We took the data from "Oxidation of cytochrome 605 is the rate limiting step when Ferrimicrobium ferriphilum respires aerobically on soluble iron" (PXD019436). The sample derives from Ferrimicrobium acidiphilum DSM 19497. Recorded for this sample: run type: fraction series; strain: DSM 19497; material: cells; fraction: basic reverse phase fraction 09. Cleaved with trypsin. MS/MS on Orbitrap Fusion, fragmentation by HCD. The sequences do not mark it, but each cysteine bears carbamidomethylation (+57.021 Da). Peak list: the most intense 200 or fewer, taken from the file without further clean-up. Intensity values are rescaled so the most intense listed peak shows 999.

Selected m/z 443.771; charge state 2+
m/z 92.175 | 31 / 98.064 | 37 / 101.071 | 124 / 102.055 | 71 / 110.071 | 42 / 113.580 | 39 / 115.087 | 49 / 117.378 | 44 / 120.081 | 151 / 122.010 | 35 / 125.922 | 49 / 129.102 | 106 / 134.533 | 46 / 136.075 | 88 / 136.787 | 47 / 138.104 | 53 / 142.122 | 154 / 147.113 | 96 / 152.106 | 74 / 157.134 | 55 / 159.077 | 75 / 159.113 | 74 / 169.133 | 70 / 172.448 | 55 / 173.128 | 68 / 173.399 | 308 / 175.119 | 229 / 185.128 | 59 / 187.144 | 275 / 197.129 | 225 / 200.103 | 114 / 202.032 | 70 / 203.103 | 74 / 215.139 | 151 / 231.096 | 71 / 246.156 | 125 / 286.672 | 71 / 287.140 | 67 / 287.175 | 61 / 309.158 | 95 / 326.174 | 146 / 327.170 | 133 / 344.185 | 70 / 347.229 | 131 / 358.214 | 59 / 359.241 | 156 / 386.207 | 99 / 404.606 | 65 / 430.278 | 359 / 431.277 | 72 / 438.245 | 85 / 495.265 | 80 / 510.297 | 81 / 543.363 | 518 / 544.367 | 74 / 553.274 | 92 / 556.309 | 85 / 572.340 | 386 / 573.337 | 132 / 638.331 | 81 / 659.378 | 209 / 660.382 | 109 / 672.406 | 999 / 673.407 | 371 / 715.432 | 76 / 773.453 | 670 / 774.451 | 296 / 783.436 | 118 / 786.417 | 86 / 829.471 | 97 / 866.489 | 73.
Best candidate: LTELALAR (firm)
Formula: C39H71N11O12; Calculated monoisotopic mass: 885.5284 Da; Explained intensity: 51%; Backbone bonds with an ion: 7 of 7; Protein: Class I SAM-dependent methyltransferase (FEAC_05590, A0A0D8FX67); Organism: Ferrimicrobium acidiphilum; Precursor neutral mass: 885.527 Da
Peak labels: 175.119 y1, 246.156 y2, 359.241 y3, 430.278 y4, 543.363 y5, 672.406 y6, 773.453 y7, 215.139 b2, 344.185 b3, 197.129 b2-H2O, 326.174 b3-H2O, 510.297 b5-H2O, 187.144 a2, 157.134 internal-LA-CO, 185.128 internal-LA, 102.055 imm E, 544.367 y5 iso1, 673.407 y6 iso1, 774.451 y7 iso1